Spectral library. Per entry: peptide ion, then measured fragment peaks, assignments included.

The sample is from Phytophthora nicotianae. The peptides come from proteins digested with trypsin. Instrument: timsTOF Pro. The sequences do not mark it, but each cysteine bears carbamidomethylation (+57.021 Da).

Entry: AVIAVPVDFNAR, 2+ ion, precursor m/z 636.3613
'818.418','100' = y7
'917.491','16' = y8
'988.524','15' = y9
'355.235','13' = b4
'454.308','6' = b5
'284.204','5' = b3
'341.219','4'
'1227.713','3'
'507.272','3' = y4
'622.298','3' = y5
'410.215','3'
'1101.615','2' = y10
'1270.740','2'
'989.540','2'
'721.370','2' = y6
'426.312','2' = a5
'327.243','2' = a4
'801.403','2' = y7-NH3
'409.712','2' = y7^2+
'499.286','2'
'1272.636','1'
'605.350','1'
Confidence in the match: high

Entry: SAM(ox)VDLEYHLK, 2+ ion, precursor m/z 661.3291
'1321.648','100' = p
'917.478','93' = y7
'1163.587','49' = y9
'1016.546','47' = y8
'1257.657','26'
'689.363','22' = y5
'802.451','22' = y6
'550.295','14'
'560.322','13' = y4
'1170.614','13'
'1303.640','12'
'520.209','11' = b5
'1234.616','8' = y10
'397.259','8' = y3
'658.283','8'
'633.301','5' = b6
'306.111','5' = b3
'757.356','5'
'771.380','5'
'671.354','4' = y5-H2O
'1099.583','4' = y9-CH4SO
'762.348','3' = b7
'604.269','3'
'362.136','3'
'861.399','3' = b8-CH4SO
'998.529','3' = y8-H2O
'639.393','3'
'622.818','3'
'528.283','3'
'900.468','3' = y7-NH3
'870.435','3'
'541.287','3'
'1109.590','3'
'631.296','3'
'550.790','2'
'971.384','2'
'1020.496','2'
'405.183','2' = b4
'698.338','2' = b7-CH4SO
'219.115','2'
'1145.566','2' = y9-H2O
'514.265','2'
'829.509','2'
'1062.469','2' = b9
'1603.568','2'
'743.378','2'
'242.117','2' = b3-CH4SO
'569.284','2'
'521.222','2'
'561.939','2'
'532.825','2'
'337.122','2'
'654.333','2'
'957.500','2'
'944.451','2'
'925.396','2' = b8
'912.440','2'
'717.351','2'
'536.286','2'
'774.376','1'
'493.214','1'
'908.394','1'
'899.451','1' = y7-H2O
'1062.344','1'
Confidence in the match: high

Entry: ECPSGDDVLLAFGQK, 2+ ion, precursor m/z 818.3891
'1346.706','100' = y13
'1635.779','38' = p
'550.301','9' = y5
'1506.736','8' = y14
'776.474','7' = y7
'479.266','7' = y4
'1249.655','4' = y12
'1162.617','4' = y11
'990.574','4' = y9
'1617.762','4'
'663.388','4' = y6
'1328.692','3' = y13-H2O
'809.886','3' = p-NH3^2+
'743.236','3' = b7-H2O
'290.081','3' = b2
'842.307','3' = b8-H2O
'1329.679','2' = y13-NH3
'875.542','2' = y8
'472.169','2' = int(PSGDD)
'1105.596','2' = y10
'797.437','2'
'1599.804','2'
'571.247','2'
'665.396','1'
'628.190','1'
'1068.477','1' = b10-H2O
'937.424','1'
'769.413','1'
'1304.563','1'
'973.393','1' = b9
Confidence in the match: high